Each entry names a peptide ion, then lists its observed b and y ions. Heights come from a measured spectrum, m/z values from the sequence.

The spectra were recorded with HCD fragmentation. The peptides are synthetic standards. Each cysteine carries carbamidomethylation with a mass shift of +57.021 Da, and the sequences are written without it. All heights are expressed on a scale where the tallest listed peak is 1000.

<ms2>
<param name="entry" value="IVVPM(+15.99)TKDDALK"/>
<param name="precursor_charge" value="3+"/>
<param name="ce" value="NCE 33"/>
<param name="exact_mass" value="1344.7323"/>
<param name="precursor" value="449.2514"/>
<moz>517.763 213.160 147.113 790.430 567.297 331.234 469.237 1034.519 446.261 937.466 260.197 561.288 689.383</moz>
<y>1000 180 170 140 120 80 80 80 60 50 40 40 40</y>
<label>"y9(2+)" "b2" "y1" "y7" "y10(2+)" "y3" "y8(2+)" "y9" "y4" "y8" "y2" "y5" "y6"</label>
</ms2>

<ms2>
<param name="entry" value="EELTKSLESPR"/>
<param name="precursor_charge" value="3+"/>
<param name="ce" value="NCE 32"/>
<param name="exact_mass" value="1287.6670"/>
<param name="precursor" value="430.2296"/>
<moz>688.351 488.246 359.204 601.319 175.119 408.732 272.172 459.256 515.798 816.457 259.092 136.589 917.505 580.320</moz>
<y>1000 760 680 310 300 300 280 280 150 130 60 50 50 20</y>
<label>"b6" "y4" "y3" "b5" "y1" "y7(2+)" "y2" "y8(2+)" "y9(2+)" "y7" "b2" "y2(2+)" "y8" "y10(2+)"</label>
</ms2>

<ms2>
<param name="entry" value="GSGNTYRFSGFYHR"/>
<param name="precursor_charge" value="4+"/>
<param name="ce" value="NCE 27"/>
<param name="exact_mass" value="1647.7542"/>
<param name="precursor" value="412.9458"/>
<moz>667.325 616.802 475.241 312.178 145.061 175.119 445.219 679.331 535.270 238.124 502.241 411.537 311.658 340.169 622.310 483.234 724.347 766.363 156.593 383.685 357.182 883.406 913.432 227.115 752.858</moz>
<y>1000 620 610 410 370 230 230 220 200 190 140 110 100 100 100 90 90 80 70 60 40 40 40 20 20</y>
<label>"y10(2+)" "y9(2+)" "y3" "y2" "b2" "y1" "y10(3+)" "y5" "y8(2+)" "y3(2+)" "y12(3+)" "y9(3+)" "y4(2+)" "y5(2+)" "y4" "y11(3+)" "y11(2+)" "y6" "y2(2+)" "y6(2+)" "y8(3+)" "b8" "y7" "y5(3+)" "y12(2+)"</label>
</ms2>

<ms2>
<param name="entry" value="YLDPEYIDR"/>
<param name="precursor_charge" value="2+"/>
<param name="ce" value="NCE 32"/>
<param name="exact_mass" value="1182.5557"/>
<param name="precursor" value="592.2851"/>
<moz>792.389 907.416 396.698 277.155 566.293 175.119 392.182 695.336 403.230 1020.500 290.146 454.211 618.277</moz>
<y>1000 340 220 190 170 150 120 80 50 50 40 30 20</y>
<label>"y6" "y7" "y6(2+)" "b2" "y4" "y1" "b3" "y5" "y3" "y8" "y2" "y7(2+)" "b5"</label>
</ms2>

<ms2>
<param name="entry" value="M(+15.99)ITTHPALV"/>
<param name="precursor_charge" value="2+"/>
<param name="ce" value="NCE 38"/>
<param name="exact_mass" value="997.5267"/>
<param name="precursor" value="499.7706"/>
<moz>399.260 231.170 118.086 600.281 261.127 463.222 738.414 768.371 362.174 300.644 302.207 384.689 851.499 349.171 637.367 697.334</moz>
<y>1000 828 621 535 448 345 310 224 207 172 86 86 86 69 52 52</y>
<label>"y4" "y2" "y1" "b5" "b2" "b4" "y7" "b7" "b3" "b5(2+)" "y3" "b7(2+)" "y8" "b6(2+)" "y6" "b6"</label>
</ms2>